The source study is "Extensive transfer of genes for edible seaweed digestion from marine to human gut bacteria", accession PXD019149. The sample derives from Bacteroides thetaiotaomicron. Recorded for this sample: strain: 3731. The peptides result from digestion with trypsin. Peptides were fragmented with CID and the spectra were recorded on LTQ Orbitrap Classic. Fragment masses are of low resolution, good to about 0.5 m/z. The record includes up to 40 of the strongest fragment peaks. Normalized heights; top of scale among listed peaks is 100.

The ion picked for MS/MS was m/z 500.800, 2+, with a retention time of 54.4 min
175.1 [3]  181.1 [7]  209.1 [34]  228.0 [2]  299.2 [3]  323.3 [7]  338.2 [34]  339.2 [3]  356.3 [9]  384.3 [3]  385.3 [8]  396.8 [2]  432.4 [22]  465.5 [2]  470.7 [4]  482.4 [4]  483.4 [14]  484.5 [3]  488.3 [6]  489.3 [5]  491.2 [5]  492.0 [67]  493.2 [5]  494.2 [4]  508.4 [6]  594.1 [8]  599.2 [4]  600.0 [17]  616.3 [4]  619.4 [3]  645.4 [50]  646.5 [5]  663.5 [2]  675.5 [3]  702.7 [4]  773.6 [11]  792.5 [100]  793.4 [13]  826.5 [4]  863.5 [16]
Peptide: LNAGFIPIR
Posterior probability: 0.98
Calculated mass: 999.5866 Da; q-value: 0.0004; From protein: Adenine phosphoribosyltransferase (apt, Q8A2N8); Measured neutral mass: 999.585 Da; Residues whose order the peaks leave open: L1-N2, F5-I6, P7-I8
Fragment matches: 175.1 -> y(1)+; 385.3 -> y(3)+; 645.4 -> y(5)+; 323.3 -> y(5)++; 773.6 -> y(7)+; 299.2 -> b(3)+; 356.3 -> b(4)+; 616.3 -> b(6)+; 826.5 -> b(8)+; 338.2 -> b(4)-H2O+; 492.0 -> prec-H2O++; 646.5 -> y(5)+ iso1